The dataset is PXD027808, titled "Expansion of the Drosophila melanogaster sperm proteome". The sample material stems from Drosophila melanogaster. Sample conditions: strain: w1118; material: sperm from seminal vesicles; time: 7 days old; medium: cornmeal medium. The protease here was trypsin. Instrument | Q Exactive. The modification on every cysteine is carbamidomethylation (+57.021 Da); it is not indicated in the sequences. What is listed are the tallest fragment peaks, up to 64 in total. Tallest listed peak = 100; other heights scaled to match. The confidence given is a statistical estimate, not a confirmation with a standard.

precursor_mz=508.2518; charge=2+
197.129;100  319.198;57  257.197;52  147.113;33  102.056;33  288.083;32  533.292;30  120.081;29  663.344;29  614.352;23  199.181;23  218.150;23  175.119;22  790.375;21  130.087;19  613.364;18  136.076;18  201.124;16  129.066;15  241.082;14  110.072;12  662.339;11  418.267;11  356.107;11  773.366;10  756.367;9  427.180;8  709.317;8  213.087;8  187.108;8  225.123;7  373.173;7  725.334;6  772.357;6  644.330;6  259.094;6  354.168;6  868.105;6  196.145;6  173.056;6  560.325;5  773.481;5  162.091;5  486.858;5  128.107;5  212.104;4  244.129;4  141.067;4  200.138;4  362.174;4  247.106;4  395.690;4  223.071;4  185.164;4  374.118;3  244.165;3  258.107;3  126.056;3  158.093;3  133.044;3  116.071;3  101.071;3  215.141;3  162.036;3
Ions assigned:
101.071  imm. Q
102.056  imm. E
130.087  y1-NH3
147.113  y1
197.129  a2
200.138  y2-H2O
201.124  y2-NH3
218.150  y2
225.123  b2
319.198  y3
354.168  b3
356.107  int. EED-H2O
374.118  int. EED
418.267  y4
533.292  y5
644.330  y6-H2O
662.339  y6
773.366  y7-H2O
Possible peptides:
1) [-17.0265]-QIEEDVTAK: confident, 99%
Formula: C43H70N10O18
Theoretical neutral mass: 1014.4870 Da
Explained intensity: 45%
Protein: Male fertility factor kl5 (kl-5, Q5LJN5)
Residues whose order the peaks leave open: Q1-I2